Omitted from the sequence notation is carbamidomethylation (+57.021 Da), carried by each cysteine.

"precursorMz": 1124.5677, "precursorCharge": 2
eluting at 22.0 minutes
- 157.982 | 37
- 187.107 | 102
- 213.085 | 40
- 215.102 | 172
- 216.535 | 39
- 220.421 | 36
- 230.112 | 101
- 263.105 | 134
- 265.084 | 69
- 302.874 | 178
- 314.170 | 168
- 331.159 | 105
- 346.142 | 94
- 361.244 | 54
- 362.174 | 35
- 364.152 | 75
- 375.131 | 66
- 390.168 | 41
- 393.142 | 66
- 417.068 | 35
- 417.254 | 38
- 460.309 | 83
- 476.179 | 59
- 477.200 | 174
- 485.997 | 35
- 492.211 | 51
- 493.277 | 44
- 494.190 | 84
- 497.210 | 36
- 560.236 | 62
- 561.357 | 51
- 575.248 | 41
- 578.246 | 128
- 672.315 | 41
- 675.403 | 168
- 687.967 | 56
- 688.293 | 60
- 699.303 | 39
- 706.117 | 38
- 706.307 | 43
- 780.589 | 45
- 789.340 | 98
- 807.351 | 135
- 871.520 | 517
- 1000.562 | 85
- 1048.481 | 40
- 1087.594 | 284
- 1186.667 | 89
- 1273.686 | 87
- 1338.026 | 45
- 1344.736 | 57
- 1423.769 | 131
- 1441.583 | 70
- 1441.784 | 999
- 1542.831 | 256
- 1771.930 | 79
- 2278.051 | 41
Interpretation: DVVM[+31.9898]TQTPASVSEPVGGTVTIK (90%)
Calculated mass: 2247.1304 Da; Error: -4.3 ppm; Intensity explained: 82%; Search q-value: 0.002
Labelled peaks:
a2+: 187.107
b2+: 215.102
TQ internal: 230.112
VM[+31.9898] internal: 263.105
M[+31.9898]T internal: 265.084
b3+: 314.170
TQT internal: 331.159
VM[+31.9898]T-H2O internal: 346.142
y3+: 361.244
VVM[+31.9898] internal: 362.174
VM[+31.9898]T internal: 364.152
M[+31.9898]TQ-H2O internal: 375.131
M[+31.9898]TQ internal: 393.142
y4+: 460.309
b4+: 477.200
VM[+31.9898]TQ internal: 492.211
M[+31.9898]TQT internal: 494.190
b5-H2O+: 560.236
y5+: 561.357
b5+: 578.246
y7+: 675.403
b6-H2O+: 688.293
b6+: 706.307
b7-H2O+: 789.340
b7+: 807.351
y9+: 871.520
y10+: 1000.562
y11+: 1087.594
y12+: 1186.667
y13+: 1273.686
y14+: 1344.736
y15-H2O+: 1423.769
y15+: 1441.784
y16+: 1542.831
y18+: 1771.930

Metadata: In terms of species, the sample is from Mus musculus. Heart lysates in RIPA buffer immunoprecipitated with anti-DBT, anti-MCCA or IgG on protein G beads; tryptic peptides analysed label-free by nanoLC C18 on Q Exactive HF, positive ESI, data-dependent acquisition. Conditions of this sample: treatment: anti-DBT antibody pull-down. Cleavage enzyme: trypsin. MS2 fragmentation method: HCD.